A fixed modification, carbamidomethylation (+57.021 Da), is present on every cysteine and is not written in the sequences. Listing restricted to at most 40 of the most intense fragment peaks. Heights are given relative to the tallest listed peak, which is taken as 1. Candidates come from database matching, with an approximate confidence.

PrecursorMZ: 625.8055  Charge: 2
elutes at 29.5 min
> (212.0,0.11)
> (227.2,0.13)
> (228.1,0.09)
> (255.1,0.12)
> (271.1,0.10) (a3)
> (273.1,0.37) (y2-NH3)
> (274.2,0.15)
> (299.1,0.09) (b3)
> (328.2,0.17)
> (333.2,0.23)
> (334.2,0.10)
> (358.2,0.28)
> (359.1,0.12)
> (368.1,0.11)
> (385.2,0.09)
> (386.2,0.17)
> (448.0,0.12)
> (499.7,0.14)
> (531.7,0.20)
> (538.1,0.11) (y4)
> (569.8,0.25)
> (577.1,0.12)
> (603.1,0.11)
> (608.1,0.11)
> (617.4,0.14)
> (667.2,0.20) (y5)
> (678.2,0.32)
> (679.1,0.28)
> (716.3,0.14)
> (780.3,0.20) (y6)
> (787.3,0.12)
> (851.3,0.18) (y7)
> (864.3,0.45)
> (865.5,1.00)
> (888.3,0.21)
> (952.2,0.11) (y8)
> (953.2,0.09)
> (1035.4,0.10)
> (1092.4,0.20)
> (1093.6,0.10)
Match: GIQTALEM[Oxidation]TDR
Probability: 99%
Modified residues: oxidation on M8 | Formula: C50H87N15O20S | Explained intensity: 18% | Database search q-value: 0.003 | Source protein: RsbT co-antagonist protein RsbRA (rsbRA, P42409) | Protein's organism: Bacillus subtilis | Measured neutral mass: 1249.596 Da | Residues the ladder does not order: G1-Q3, M8-R11

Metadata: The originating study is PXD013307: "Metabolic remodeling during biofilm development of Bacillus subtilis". The sample was sourced from Bacillus subtilis subsp. subtilis NCIB 3610 = ATCC 6051 = DSM 10. Protein cleavage by trypsin. The peptide ions were fragmented by HCD. Fragment masses are of low resolution, good to about 0.5 m/z.